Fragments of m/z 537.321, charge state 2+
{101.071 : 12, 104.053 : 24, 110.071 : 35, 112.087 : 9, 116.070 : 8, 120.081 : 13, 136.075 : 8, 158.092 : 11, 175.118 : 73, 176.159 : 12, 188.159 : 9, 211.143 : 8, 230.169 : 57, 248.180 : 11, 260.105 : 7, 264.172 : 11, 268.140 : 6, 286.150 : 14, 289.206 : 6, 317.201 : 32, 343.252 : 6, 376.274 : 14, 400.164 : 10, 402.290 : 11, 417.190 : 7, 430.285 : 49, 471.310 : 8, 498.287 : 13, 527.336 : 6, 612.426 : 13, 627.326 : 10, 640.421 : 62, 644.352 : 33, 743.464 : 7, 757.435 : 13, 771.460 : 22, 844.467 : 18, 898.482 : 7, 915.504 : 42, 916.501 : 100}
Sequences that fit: {"[+229.1629]-SLPLMQR": "99%"}
Mods: a TMT 6/10/11-plex tag on the N-terminus; Elemental formula: C44[13C]4H85N12[15N]O12S; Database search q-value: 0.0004; Protein: RAVE complex protein Rav1 C-terminal domain-containing protein (NEMVEDRAFT_v1g205527, A7S1Y0); Species: Nematostella vectensis; Neutral mass: 1072.627 Da
Peak annotations: y1+ (175.118) | b4+ (640.421) | tag ion (230.169) | b2+ (430.285) | y5+ (644.352) | b1+ (317.201) | imm(M) (104.053) | b5+ (771.460) | y2-NH3+ (286.150) | y6+ (757.435) | a4+ (612.426) | imm(Q) (101.071) | a2+ (402.290) | y1-NH3+ (158.092) | y5-NH3+ (627.326) | imm(R-NH3) (112.087) | internal LP (211.143) | y3-NH3+ (417.190) | a5+ (743.464) | internal MQ (260.105) | a1+ (289.206) | b3+ (527.336)

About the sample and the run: This sample is of Nematostella vectensis origin. Experimental condition: material: decellularized mesoglea (extracellular matrix). Digestion: trypsin. Mass spectrometer: Q Exactive.